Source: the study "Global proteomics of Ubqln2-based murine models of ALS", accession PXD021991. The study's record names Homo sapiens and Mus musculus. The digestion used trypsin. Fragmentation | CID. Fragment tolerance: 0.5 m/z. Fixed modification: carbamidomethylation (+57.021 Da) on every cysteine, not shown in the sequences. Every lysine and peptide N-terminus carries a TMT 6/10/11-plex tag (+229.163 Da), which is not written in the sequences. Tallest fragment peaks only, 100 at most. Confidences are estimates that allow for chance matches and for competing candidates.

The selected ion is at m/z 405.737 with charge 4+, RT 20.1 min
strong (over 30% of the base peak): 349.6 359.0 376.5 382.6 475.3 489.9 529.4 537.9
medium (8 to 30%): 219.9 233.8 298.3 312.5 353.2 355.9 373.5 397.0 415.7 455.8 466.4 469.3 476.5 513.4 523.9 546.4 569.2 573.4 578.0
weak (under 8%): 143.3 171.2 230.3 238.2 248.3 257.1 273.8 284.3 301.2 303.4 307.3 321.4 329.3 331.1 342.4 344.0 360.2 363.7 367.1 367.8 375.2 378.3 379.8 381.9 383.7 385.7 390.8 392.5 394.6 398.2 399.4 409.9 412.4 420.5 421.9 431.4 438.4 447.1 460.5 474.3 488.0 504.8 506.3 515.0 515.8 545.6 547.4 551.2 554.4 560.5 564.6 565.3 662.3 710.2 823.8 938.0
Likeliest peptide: VHEDLNHAVK
Certainty: 99%
PTMs: only the fixed ones | Calculated mass: 1618.9197 Da | Explained intensity: 64% | Backbone bonds with an ion: 9 of 9 | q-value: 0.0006
Fragment matches: 233.8 is b2^2, 273.8 is y3^2, 298.3 is b3^2, 329.3 is b1, 355.9 is b4^2, 359.0 is b7^3, 376.5 is y1, 382.6 is b8^3, 399.4 is y5^2, 412.4 is b5^2, 415.7 is b9^3, 455.8 is y6^2, 466.4 is b2, 469.3 is b6^2, 475.3 is y2, 513.4 is y7^2, 537.9 is b7^2, 546.4 is y3, 547.4 is y3 13C, 573.4 is b8^2, 578.0 is y8^2